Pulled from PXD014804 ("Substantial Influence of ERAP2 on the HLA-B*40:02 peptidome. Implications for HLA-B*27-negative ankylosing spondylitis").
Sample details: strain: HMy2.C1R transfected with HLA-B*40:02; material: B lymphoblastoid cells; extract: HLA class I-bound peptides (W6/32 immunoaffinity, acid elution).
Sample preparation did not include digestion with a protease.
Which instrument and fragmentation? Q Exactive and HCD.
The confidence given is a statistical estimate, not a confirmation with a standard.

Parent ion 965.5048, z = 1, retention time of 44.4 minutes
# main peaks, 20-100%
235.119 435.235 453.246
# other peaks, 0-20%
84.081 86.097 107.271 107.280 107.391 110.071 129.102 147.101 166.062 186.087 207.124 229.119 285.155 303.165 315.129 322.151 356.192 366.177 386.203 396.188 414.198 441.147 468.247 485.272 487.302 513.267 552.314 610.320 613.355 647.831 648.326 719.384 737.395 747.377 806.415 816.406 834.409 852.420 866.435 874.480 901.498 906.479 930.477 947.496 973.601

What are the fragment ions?
356.19	y3
453.25	y4
552.31	y5
737.40	y7
866.44	y8
229.12	b2
414.20	b4
513.27	b5
610.32	b6
747.38	b7
834.41	b8
435.24	y4-H2O
719.38	y7-H2O
396.19	b4-H2O
816.41	b8-H2O
386.20	a4
485.27	a5
806.42	a8
947.50	precursor-H2O
186.09	internal GQ
207.12	internal PH-CO
235.12	internal PH
285.16	internal GQV
315.13	internal EGQ
322.15	internal PHS
86.10	imm(L/I)
110.07	imm(H)

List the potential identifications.
* VEGQVPHSL [0.99]

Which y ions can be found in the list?
y3, y4, y5, y7 and y8.

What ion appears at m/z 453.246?
Identity of m/z 453.246: y4 - the last 4 residues (PHSL), charge 1+.